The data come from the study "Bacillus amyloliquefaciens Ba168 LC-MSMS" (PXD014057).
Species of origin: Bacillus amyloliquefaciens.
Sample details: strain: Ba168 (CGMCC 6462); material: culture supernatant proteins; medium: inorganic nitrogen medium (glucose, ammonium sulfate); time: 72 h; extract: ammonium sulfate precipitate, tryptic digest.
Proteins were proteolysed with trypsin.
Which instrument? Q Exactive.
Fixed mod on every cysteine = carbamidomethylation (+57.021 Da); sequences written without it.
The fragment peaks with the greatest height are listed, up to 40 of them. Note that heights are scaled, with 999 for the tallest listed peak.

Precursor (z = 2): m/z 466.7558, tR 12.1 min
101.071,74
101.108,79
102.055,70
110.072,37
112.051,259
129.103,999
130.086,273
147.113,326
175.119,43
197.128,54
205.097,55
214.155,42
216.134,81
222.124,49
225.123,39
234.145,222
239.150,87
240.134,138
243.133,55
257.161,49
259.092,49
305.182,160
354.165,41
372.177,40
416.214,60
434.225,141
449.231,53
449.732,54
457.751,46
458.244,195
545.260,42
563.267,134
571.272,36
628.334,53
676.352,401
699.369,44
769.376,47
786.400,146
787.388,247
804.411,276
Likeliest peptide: KQLEEASK
Probability correct: 0.99
Chemical formula: C39H69N11O15 | Monoisotopic mass: 931.4975 Da | Mass error: -0.4 ppm | Cleavages seen: 7 of 7 | Protein match: Cell cycle protein GpsB (gpsB, A0A0D7XUC9) | Protein positions: 60-67 | Organism: Bacillus amyloliquefaciens | Precursor neutral mass: 931.497 Da
Assignments:
y1-H2O+: 129.103
y6+: 676.352
y1+: 147.113
y7+: 804.411
y1-NH3+: 130.086
y7-NH3+: 787.388
y2+: 234.145
prec-NH3++: 458.244
y3+: 305.182
b7+: 786.400
y4+: 434.225
b2-NH3+: 240.134
y5+: 563.267
b2-H2O+: 239.150
y2-H2O+: 216.134
a1+: 101.108
imm Q: 101.071
imm E: 102.055
y4-H2O+: 416.214
internal LE: 243.133
b5+: 628.334
internal EE: 259.092
b2+: 257.161
b7-NH3+: 769.376
prec-H2O++: 457.751
b6+: 699.369
y5-H2O+: 545.260
internal LEE-H2O: 354.165
internal LEE: 372.177
internal LE-H2O: 225.123